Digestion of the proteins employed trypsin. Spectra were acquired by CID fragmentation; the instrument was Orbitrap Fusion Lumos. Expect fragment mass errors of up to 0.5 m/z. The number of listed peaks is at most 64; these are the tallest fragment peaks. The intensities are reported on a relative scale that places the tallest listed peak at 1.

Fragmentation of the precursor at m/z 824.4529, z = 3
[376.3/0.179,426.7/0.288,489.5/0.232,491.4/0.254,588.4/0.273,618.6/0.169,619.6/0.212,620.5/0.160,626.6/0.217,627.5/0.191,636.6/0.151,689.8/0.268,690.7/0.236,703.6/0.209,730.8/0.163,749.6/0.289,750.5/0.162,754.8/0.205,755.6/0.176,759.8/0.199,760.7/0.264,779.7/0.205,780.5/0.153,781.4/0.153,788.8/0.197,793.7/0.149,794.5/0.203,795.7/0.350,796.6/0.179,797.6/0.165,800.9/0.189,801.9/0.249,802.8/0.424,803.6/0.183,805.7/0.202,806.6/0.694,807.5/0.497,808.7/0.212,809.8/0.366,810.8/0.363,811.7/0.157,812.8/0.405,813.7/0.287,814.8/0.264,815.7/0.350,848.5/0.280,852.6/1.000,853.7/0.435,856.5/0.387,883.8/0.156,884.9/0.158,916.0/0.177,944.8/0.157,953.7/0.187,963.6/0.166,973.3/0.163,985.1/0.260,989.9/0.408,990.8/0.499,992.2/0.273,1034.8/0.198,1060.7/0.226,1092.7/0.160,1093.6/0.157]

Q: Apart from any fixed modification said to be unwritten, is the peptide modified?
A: Yes, the peptide is modified: a TMT 6/10/11-plex tag on the N-terminus and a TMT 6/10/11-plex tag on K17.

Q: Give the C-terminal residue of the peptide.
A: Lysine (K).

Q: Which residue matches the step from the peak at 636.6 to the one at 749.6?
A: That is a gap of 113.0, so it matches leucine or isoleucine (L/I) (residue mass 113.1).

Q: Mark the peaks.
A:
m/z 376.3: y1
m/z 489.5: y2
m/z 618.6: y3
m/z 636.6: b3
m/z 703.6: b10++
m/z 749.6: b4
m/z 750.5: b4 isotope
m/z 812.8: y12++
m/z 848.5: b5
m/z 852.6: y5
m/z 853.7: y5 isotope
m/z 953.7: y6
m/z 963.6: b6
m/z 992.2: b15++
m/z 1092.7: b7

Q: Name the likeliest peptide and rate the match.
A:
  [+229.1629]-QFMIVDEAQNLTPHEIK[+229.1629] (confidence 99%)

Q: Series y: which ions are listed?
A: y1, y2, y3, y5, y6 and y12.